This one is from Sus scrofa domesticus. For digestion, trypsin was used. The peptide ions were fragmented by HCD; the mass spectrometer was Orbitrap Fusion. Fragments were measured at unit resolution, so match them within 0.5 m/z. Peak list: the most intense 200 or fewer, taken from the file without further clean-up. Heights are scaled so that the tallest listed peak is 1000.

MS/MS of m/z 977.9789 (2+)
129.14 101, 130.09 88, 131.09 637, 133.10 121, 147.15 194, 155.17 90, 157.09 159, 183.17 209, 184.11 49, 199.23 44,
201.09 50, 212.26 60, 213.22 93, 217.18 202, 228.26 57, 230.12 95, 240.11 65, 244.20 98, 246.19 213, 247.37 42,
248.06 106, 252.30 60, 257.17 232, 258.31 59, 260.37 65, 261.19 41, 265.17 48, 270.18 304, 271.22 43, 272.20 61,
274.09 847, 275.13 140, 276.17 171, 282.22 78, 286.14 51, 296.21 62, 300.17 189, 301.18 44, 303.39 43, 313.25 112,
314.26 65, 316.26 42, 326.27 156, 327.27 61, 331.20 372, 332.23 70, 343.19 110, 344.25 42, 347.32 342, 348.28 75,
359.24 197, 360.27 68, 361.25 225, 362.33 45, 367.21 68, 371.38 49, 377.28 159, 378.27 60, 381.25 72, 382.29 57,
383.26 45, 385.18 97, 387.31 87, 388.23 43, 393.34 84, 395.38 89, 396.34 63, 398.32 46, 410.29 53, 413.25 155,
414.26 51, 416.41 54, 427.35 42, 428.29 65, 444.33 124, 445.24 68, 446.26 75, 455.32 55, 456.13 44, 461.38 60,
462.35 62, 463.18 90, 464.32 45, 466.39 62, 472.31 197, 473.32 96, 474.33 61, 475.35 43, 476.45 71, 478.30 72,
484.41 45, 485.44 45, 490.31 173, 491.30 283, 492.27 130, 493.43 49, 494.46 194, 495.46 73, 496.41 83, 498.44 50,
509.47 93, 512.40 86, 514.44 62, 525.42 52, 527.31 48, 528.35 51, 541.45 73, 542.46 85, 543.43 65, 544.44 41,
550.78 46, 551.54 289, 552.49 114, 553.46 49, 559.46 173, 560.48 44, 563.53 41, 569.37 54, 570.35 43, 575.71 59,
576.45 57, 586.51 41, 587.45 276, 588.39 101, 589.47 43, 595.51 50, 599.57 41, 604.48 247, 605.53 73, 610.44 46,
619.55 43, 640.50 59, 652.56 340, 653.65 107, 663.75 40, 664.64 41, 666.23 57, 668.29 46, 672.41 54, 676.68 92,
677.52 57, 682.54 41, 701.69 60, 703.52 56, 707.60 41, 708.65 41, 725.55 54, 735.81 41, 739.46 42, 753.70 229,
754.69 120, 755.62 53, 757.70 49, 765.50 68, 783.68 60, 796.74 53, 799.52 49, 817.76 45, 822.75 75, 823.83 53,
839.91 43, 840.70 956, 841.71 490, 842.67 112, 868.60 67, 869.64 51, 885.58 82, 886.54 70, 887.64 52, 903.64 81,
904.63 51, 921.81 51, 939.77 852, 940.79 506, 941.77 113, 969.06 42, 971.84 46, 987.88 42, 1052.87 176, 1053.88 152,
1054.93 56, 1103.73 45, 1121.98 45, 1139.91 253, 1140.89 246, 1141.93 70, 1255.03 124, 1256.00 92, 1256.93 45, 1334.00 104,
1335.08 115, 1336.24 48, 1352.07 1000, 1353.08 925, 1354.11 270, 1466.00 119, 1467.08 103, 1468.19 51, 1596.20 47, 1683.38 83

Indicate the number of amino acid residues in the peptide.
18 residues in total.

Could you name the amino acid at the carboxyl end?
Lysine, symbol K.

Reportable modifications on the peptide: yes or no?
Reportable modification: yes; carbamidomethylation on C2.

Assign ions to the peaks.
147.15: y1 +K | 260.37: y2 +I | 347.32: y3 +S | 494.46: y4 +F | 551.54: y5 +G | 652.56: y6 +T | 753.70: y7 +T | 840.70: y8 +S | 939.77: y9 +V | 1052.87: y10 +I | 1139.91: y11 +S | 1255.03: y12 +D | 1352.07: y13 +P | 676.68: y13^2 | 1466.00: y14 +N | 274.09: b2 +LC[Carbamidomethyl] | 361.25: b3 +S | 490.31: b4 +E | 604.48: b5 +N | 903.64: b8 +PDS | 1334.00: y13-H2O | 472.31: b4-H2O | 586.51: b5-H2O | 587.45: b5-NH3 | 799.52: b7-NH3 | 885.58: b8-H2O | 246.19: a2 | 576.45: a5 | 362.33: b3 iso1 | 495.46: y4 iso1 | 552.49: y5 iso1 | 588.39: b5-NH3 iso1 | 605.53: b5 iso1 | 653.65: y6 iso1 | 754.69: y7 iso1 | 841.71: y8 iso1 | 904.63: b8 iso1 | 940.79: y9 iso1 | 1256.00: y12 iso1 | 1353.08: y13 iso1 | 1467.08: y14 iso1

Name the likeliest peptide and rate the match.
LC[Carbamidomethyl]SENPDSIVSTTGFSIK - 0.99

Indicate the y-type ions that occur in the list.
y1, y2, y3, y4, y5, y6, y7, y8, y9, y10, y11, y12, y13 and y14.